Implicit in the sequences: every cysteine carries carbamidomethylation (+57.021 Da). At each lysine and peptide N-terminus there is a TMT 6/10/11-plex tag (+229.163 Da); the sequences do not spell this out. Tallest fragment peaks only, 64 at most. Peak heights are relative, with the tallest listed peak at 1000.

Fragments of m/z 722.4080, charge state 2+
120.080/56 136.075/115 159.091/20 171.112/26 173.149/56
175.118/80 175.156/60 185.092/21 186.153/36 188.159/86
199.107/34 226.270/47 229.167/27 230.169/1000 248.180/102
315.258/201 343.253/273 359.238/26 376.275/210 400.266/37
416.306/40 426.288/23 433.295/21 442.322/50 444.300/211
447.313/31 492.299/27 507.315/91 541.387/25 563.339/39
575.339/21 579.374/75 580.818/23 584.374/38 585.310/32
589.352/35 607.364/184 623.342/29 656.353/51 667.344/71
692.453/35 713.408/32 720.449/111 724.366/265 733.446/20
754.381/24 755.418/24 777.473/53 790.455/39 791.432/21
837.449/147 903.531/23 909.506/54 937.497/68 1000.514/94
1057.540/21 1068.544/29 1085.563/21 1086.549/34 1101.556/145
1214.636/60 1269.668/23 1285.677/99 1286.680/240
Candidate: LTYLGCMK, 0.99
Formula: C59[13C]8H112N12[15N]2O16S2
Monoisotopic mass: 1442.8031 Da
Bonds covered: 7 of 7
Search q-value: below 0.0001
Protein match: Rab GTPase-activating protein 1-like (RABGAP1L, Q5R372)
Location: 134-141
Measured neutral mass: 1442.801 Da
Fragment ions: 136.075 (imm(Y)), 171.112 (internal LG), 230.169 (tag ion), 315.258 (a1), 343.253 (b1), 376.275 (y1), 416.306 (a2), 426.288 (b2-H2O), 444.300 (b2), 507.315 (y2), 579.374 (a3), 589.352 (b3-H2O), 607.364 (b3), 667.344 (y3), 692.453 (a4), 713.408 (parent-H2O 2+), 720.449 (b4), 724.366 (y4), 777.473 (b5), 837.449 (y5), 909.506 (a6), 937.497 (b6), 1000.514 (y6), 1068.544 (b7), 1101.556 (y7)

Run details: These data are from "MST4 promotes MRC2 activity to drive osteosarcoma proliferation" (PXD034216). Origin (species): Homo sapiens. Recorded for this sample: strain: SaOS-2; material: osteosarcoma cells; tmt mix: MST4 overexpression and empty vector control, three replicates each. The peptides come from proteins digested with trypsin. Mass spectrometer Orbitrap Fusion, fragmentation HCD.